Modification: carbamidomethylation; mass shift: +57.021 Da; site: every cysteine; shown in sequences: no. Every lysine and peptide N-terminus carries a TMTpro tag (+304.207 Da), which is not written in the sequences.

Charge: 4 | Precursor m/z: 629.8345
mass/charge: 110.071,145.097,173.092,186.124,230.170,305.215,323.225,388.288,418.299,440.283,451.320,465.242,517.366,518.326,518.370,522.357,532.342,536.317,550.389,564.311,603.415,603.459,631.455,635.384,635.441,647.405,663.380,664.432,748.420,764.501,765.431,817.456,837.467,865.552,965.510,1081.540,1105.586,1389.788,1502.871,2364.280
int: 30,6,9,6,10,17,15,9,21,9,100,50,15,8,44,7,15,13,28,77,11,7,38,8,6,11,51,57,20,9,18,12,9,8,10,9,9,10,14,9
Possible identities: {"CVVTAEDGTQSEATVNVK": "90%"}
Mods: only the fixed ones | Formula: C93[13C]14H180N24[15N]4O38S | Theoretical neutral mass: 2515.3085 Da | Error: +0.2 ppm | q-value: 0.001 | Protein: Neural cell adhesion molecule 1 (Ncam1, P13596) | Residues: 96-113 | Organism: Rattus norvegicus | Precursor neutral mass: 2515.309 Da
Fragment annotation:
| m/z | ion |
|---|---|
| 145.10 | internal TA-CO |
| 173.09 | internal TA |
| 305.22 | intact tag |
| 451.32 | y1+ |
| 465.24 | b1+ |
| 536.32 | a2+ |
| 550.39 | y2+ |
| 564.31 | b2+ |
| 635.38 | a3+ |
| 647.41 | y3-NH3+ |
| 663.38 | b3+ |
| 664.43 | y3+ |
| 817.46 | b5-H2O+ |

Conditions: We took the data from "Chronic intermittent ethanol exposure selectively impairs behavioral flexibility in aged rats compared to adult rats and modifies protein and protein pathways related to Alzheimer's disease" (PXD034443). The sample comes from Rattus norvegicus. Recorded for this sample: material: hippocampus; time: young adult (8 weeks old at start); tmt mix: ethanol gavage and water gavage rats; fraction: 18. Protein digestion was performed with trypsin. Which instrument? Q Exactive HF.